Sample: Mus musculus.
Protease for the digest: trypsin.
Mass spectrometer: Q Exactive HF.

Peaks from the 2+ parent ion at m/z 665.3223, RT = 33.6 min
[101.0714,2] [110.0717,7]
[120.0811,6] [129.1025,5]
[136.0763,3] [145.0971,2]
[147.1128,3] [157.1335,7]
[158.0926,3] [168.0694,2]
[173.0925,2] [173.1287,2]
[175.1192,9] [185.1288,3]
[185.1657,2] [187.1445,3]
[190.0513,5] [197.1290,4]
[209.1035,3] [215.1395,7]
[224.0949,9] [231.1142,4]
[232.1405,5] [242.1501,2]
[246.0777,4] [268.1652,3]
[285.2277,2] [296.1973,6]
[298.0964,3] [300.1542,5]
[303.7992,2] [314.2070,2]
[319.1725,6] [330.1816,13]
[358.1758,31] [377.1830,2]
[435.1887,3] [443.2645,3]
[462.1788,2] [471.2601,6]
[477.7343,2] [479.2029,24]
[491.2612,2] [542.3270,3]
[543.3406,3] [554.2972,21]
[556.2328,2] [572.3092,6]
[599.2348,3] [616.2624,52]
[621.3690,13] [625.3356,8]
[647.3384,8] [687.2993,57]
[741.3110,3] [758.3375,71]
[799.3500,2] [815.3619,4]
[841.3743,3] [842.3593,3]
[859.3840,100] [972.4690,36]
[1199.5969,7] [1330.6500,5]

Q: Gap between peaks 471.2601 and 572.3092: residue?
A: A difference of 101.0491 is observed; it matches threonine (T), residue mass 101.0477.

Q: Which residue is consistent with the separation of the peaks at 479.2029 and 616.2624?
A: A difference of 137.0595 is observed; it matches histidine (H), residue mass 137.0589.

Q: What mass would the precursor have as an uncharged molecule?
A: Computed: 1328.630 Da. Method: (m/z − 1.00728) × 2.

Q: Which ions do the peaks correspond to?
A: 175.12 (y1), 232.14 (y2), 319.17 (y3), 479.20 (y4), 616.26 (y5), 687.30 (y6), 758.34 (y7), 859.38 (y8), 972.47 (y9), 358.18 (b3), 471.26 (b4), 572.31 (b5), 158.09 (y1-17), 462.18 (y4-17), 599.23 (y5-17), 741.31 (y7-17), 841.37 (y8-18), 842.36 (y8-17), 477.73 (y9-18^2+), 554.30 (b5-18), 625.34 (b6-18), 231.11 (a2), 330.18 (a3), 443.26 (a4), 145.10 (int TA-28), 173.09 (int TA), 187.14 (int LT-28), 197.13 (int LT-18), 209.10 (int AH), 215.14 (int LT), 296.20 (int VLT-18), 298.10 (int HC[+57.0215]), 314.21 (int VLT), 101.07 (imm(Q)), 110.07 (imm(H)), 120.08 (imm(F))

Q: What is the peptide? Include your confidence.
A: [-17.0265]-QFVLTAAHC[+57.0215]SGR
Match probability: 99%
Next best: n/a

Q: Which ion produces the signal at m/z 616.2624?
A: The peak at m/z 616.2624 is assigned to y5, which represents the last 5 residues (HCSGR), charge 1+.

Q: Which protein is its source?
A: Mast cell protease 4 (Mcpt4, Q3UN88), residues 58 to 69.

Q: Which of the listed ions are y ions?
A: y1, y2, y3, y4, y5, y6, y7, y8 and y9.

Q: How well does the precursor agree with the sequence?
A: The mass error is +0.4 ppm, as the calculated m/z is 665.3221.